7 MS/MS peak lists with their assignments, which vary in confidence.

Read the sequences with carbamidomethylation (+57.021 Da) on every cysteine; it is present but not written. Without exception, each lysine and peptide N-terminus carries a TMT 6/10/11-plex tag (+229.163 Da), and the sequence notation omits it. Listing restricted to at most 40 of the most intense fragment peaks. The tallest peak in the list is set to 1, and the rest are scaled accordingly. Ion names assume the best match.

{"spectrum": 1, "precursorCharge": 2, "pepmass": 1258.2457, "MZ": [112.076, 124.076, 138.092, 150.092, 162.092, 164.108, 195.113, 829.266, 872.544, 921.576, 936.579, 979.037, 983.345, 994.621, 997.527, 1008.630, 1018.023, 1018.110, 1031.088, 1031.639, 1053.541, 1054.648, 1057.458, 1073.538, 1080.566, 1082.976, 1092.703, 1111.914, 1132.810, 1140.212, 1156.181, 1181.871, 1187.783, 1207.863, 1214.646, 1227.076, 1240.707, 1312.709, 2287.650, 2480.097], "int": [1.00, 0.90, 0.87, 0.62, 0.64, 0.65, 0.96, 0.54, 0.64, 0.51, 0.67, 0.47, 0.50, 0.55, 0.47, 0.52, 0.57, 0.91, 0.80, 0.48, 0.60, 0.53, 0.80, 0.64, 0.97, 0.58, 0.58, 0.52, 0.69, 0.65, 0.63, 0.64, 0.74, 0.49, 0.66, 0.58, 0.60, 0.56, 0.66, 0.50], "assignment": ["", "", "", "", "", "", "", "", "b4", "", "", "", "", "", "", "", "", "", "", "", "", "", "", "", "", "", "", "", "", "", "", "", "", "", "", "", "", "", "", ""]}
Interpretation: KGDIQNPVLSSINAIMK
Estimated confidence: 60%
Next best: KPQPGQRQEKEAYIR [15%]
Another sequence also explains some of the peaks.
Precursor neutral mass: 2514.477 Da

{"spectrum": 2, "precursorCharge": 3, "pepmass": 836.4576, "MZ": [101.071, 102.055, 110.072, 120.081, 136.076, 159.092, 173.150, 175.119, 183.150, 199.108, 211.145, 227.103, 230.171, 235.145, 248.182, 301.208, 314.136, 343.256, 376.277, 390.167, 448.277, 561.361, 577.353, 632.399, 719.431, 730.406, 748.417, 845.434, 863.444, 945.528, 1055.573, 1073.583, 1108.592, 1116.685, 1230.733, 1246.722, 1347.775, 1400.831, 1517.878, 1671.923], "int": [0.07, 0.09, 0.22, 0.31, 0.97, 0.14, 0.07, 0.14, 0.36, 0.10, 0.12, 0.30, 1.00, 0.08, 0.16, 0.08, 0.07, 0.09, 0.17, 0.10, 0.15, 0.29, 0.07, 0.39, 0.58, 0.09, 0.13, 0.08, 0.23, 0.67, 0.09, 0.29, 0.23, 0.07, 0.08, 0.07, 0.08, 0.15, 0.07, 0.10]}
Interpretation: unassigned
Precursor neutral mass: 2506.351 Da

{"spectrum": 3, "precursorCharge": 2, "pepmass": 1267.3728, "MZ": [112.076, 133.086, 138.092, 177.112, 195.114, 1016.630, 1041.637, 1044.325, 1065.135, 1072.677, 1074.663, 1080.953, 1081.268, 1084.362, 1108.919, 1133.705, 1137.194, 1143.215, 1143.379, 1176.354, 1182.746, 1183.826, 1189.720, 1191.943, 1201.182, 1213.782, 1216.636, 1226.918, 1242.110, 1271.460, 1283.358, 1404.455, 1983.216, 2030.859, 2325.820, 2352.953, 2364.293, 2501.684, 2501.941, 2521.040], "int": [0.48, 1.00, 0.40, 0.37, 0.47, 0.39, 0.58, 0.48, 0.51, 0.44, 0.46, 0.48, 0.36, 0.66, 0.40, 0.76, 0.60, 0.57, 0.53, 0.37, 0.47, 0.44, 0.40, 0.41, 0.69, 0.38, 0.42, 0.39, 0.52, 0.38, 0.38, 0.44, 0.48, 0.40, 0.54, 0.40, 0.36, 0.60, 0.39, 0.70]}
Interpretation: no reliable match
Precursor neutral mass: 2532.731 Da

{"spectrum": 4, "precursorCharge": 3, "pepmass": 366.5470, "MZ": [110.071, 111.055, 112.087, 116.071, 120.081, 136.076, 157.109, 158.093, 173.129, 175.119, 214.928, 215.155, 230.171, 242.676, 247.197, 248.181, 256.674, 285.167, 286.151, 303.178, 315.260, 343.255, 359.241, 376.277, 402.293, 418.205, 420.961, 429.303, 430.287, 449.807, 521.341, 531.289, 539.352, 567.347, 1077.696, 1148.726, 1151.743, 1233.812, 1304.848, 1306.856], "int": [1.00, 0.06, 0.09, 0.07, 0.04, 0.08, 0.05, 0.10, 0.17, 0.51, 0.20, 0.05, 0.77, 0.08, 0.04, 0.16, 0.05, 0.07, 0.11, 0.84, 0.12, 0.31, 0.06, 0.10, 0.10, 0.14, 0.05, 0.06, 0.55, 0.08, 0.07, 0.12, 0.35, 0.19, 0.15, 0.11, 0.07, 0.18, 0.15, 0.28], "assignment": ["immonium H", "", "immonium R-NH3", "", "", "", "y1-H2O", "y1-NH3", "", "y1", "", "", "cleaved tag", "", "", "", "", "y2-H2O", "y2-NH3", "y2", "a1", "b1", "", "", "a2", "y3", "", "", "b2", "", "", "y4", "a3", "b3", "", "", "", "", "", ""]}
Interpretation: LSHIDQR
Estimated confidence: 90%
Next best: none close
Precursor neutral mass: 1096.619 Da

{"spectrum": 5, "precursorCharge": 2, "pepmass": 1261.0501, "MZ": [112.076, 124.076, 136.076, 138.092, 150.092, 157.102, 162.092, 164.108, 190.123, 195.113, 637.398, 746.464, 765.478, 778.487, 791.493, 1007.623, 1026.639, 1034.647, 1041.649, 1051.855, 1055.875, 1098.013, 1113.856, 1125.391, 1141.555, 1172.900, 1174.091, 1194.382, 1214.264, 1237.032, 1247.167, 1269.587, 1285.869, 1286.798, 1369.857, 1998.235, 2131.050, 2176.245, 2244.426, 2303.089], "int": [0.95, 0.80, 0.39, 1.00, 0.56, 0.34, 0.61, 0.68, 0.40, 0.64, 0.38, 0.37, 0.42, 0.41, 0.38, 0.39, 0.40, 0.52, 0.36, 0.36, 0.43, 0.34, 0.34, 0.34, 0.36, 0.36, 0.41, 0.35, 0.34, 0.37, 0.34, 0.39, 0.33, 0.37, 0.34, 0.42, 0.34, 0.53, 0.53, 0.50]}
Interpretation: unassigned
Precursor neutral mass: 2520.086 Da

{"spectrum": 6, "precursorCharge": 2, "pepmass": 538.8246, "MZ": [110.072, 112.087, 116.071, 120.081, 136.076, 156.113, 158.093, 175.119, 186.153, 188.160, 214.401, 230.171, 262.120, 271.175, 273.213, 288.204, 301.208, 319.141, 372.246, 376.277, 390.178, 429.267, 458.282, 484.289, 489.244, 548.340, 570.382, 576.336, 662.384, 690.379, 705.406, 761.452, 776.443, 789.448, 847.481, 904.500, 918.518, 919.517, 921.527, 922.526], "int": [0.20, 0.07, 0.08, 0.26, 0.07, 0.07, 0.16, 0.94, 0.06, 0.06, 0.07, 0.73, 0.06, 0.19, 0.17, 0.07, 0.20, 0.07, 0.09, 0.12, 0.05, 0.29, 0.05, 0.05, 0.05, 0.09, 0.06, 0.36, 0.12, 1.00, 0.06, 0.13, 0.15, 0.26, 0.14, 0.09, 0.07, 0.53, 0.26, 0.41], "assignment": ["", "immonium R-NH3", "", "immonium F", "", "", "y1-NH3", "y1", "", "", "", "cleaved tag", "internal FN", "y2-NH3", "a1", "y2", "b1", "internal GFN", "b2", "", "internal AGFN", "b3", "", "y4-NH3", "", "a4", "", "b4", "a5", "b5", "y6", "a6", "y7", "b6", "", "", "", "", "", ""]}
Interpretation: AAGFNVLR
Estimated confidence: 90%
Next best: none close
Precursor neutral mass: 1075.635 Da

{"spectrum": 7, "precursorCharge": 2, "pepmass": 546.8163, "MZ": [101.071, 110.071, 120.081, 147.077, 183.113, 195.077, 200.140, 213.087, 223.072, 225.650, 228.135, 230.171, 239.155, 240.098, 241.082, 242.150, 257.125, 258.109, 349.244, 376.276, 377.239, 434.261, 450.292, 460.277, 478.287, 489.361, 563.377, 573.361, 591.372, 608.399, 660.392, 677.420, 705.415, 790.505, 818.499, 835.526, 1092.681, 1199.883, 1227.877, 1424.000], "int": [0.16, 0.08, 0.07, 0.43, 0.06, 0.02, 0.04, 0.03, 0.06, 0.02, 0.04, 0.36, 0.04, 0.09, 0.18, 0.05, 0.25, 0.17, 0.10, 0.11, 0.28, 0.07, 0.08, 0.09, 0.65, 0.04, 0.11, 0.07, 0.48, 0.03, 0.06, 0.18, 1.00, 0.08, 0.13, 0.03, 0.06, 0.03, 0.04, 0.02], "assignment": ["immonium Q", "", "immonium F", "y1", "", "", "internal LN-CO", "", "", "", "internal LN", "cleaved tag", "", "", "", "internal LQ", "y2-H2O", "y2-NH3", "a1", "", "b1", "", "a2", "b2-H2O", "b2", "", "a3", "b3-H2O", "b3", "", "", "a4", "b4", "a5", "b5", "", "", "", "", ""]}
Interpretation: FTLNLQQ
Estimated confidence: 85%
Next best: none close
Precursor neutral mass: 1091.618 Da

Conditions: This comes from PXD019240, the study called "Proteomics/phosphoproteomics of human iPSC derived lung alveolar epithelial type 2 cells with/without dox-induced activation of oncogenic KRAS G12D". The analysed material came from Homo sapiens. Proteins were proteolysed with trypsin. What were the spectra measured on? Q Exactive HF-X. Peaks come from MaxQuant's processed lists, in which most multiply charged fragments are given as 1+.